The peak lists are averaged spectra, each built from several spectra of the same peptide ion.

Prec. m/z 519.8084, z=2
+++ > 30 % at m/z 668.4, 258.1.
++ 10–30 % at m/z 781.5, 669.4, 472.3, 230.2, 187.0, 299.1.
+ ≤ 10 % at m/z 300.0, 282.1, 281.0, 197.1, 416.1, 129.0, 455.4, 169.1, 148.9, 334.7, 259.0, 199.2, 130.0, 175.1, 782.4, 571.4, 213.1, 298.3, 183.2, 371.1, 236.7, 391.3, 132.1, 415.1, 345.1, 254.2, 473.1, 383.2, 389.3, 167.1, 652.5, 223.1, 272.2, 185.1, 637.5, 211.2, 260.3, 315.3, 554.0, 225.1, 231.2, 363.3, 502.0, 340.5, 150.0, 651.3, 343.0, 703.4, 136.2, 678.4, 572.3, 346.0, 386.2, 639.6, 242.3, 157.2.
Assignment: AWLPVPVTR (99%)
PTMs: none
Formula: C50H79N13O11
Matched intensity: 62%
From protein: Sensor histidine kinase EnvZ (envZ, P0AEJ4)
Protein positions: 434-442
Taxon: Escherichia coli
Fragment assignments:
m/z 668.4: y6
m/z 258.1: b2
m/z 781.5: y7
m/z 669.4: y6 isotope
m/z 472.3: y4
m/z 230.2: a2
m/z 334.7: y6++
m/z 175.1: y1
m/z 782.4: y7 isotope
m/z 571.4: y5
m/z 371.1: b3
m/z 236.7: y4++
m/z 391.3: y7++
m/z 473.1: y4 isotope
m/z 572.3: y5 isotope

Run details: The biological source of the sample is Escherichia coli. Frag. method: HCD. Fragment masses are of low resolution, good to about 0.5 m/z.